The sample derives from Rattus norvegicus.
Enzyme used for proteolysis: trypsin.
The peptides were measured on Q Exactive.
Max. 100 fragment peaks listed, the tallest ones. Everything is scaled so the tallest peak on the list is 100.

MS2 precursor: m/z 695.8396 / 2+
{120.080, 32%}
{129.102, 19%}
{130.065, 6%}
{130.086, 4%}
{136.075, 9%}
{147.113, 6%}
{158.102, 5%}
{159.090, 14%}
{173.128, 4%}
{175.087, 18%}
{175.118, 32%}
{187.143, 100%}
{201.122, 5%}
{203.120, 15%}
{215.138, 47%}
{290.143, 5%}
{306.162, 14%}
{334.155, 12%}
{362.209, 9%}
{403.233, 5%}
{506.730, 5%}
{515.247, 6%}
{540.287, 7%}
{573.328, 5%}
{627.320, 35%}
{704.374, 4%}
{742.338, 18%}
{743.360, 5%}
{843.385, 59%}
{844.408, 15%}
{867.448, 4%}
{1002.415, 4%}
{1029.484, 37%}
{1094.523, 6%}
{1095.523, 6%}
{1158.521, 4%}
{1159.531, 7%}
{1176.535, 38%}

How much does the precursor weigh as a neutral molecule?
M = (m/z − 1.00728) × 2 = 1389.665 Da.

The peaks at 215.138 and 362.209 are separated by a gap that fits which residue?
Observed difference: 147.071. Matching residue: phenylalanine (F). Residue mass: 147.068.

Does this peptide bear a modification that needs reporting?
None.

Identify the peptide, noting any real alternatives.
  TIFWTDSHLDR (0.99)

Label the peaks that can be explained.
mz,ion
175.118,y1
290.143,y2
403.233,y3
540.287,y4
627.320,y5
742.338,y6
843.385,y7
1029.484,y8
515.247,y8^2
1176.535,y9
215.138,b2
362.209,b3
506.730,y8-NH3^2
1158.521,y9-H2O
1159.531,y9-NH3
187.143,a2
306.162,int FW-CO
334.155,int FW
120.080,imm F
159.090,imm W

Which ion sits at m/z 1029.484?
At m/z 1029.484: y8, corresponding to the last 8 residues (WTDSHLDR), charge 1+.

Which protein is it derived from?
Nidogen 1 (Nid1, F1LM84), residues 1033 to 1043.

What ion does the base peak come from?
At m/z 187.143: a2, corresponding to the first 2 residues (TI), charge 1+, minus CO.

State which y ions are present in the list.
y1, y2, y3, y4, y5, y6, y7, y8 and y9.